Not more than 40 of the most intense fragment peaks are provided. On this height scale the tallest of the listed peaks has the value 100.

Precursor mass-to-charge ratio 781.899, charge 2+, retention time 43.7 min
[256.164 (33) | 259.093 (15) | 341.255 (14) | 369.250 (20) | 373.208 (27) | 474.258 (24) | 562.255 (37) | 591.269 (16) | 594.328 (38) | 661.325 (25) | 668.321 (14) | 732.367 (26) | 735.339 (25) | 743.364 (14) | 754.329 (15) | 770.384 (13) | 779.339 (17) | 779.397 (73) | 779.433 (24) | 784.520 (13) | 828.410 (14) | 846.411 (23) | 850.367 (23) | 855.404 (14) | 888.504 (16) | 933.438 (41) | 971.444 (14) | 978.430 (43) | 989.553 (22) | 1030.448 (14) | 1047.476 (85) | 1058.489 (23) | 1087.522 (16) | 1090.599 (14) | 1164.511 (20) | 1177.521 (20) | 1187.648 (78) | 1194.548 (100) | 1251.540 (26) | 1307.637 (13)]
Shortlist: {"ALAIFNSNAVGN(deam)GSAR": 0.90}
PTMs: deamidation on N12
Formula: C66H107N21O23
Explained intensity: 42%
Neutral mass: 1561.783 Da
Identified fragments:
256.16  b3
341.26  a4
369.25  b4
562.26  y6
661.33  y7
732.37  y8
828.41  y9-H2O
846.41  y9
933.44  y10
1030.45  y11-NH3
1047.48  y11
1177.52  y12-NH3
1194.55  y12
1307.64  y13

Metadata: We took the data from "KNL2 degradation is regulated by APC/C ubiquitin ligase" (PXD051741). This sample is of Arabidopsis thaliana origin. Recorded for this sample: extract: IgG bead affinity purification, in-gel tryptic digest. Cleavage enzyme: trypsin. Spectra were acquired on maXis.